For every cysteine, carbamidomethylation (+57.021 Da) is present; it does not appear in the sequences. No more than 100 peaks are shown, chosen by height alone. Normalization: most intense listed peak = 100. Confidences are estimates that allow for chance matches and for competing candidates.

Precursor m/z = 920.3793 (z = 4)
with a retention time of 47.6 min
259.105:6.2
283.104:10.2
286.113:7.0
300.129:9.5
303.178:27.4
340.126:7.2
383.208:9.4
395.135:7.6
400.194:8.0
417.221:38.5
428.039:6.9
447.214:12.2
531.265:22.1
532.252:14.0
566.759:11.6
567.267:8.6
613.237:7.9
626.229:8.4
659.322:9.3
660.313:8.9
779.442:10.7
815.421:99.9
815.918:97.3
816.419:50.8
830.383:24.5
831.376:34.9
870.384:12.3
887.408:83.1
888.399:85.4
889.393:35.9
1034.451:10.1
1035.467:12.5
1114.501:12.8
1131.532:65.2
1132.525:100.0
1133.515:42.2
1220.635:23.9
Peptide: NGGGSGSGGYNEGNSGGGQYFGGGQNDNPFGGN[Deamidated]QNNQR
Probability correct: 0.15
Could also be: NGGGSGSGGYNEGNSGGGQYFGGGQNDNPFGGNQNNQR picked at isotope +1 (confidence 0.10); NGGGSGSGGYNEGN[Deamidated]SGGGQYFGGGQNDNPFGGNQNNQR (confidence 0.05); NGGGSGSGGYN[Deamidated]EGNSGGGQYFGGGQNDNPFGGNQNNQR (confidence 0.05); something unlisted (confidence 0.65)
Precursor neutral mass: 3677.488 Da
Ion assignments (first sequence): 259.105 int(GNS) | 286.113 b4 | 300.129 int(GQN) | 303.178 y2 | 400.194 y3-NH3 | 417.221 y3 | 531.265 y4 | 566.759 y10^2+ | 613.237 b9-H2O | 659.322 y5 | 831.376 y7 | 888.399 y8 | 1034.451 y19-NH3^2+ | 1035.467 y9 | 1132.525 y10

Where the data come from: This one is from Bacillus subtilis. The sample: extract: phosphopeptide enrichment. Enzyme: trypsin. The peptides were measured on TripleTOF 5600.